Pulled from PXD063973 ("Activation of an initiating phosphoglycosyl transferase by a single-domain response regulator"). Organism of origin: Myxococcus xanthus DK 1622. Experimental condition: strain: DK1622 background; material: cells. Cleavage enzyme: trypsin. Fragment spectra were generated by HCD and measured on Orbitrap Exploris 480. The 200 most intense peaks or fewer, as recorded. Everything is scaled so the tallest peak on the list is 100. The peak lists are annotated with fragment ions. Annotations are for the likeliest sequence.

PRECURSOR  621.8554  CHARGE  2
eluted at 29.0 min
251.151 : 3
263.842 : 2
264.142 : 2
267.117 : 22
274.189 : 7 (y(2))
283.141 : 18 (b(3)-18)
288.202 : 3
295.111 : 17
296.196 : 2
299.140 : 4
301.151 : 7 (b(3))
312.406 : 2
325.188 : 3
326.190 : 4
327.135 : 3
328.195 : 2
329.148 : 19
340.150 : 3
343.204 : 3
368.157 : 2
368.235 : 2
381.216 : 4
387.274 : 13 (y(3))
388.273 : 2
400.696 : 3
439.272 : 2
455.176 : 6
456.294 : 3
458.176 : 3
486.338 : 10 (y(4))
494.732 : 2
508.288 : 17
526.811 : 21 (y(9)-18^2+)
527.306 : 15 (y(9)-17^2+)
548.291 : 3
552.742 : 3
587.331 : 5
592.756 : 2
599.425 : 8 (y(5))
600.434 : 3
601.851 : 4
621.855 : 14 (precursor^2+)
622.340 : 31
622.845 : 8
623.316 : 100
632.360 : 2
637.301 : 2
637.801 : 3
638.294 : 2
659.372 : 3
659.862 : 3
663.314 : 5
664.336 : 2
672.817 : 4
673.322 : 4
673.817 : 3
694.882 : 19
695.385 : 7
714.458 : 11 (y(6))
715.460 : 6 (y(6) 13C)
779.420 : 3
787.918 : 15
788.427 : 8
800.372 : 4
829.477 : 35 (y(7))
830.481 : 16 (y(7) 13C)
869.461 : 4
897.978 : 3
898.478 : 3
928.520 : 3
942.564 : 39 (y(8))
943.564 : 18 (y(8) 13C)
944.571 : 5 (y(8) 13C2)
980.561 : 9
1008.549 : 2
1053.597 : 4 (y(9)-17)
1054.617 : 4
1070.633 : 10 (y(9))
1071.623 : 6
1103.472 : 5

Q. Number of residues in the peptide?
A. Residue count: 11.

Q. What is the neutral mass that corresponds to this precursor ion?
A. The m/z less the proton mass (1.00728), all multiplied by 2, is 1241.696 Da.

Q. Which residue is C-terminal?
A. Arginine, written R.

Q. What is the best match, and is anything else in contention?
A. ATQLDDLVLVR 99%

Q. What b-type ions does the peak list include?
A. b3.

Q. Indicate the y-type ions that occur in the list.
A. y2, y3, y4, y5, y6, y7, y8 and y9.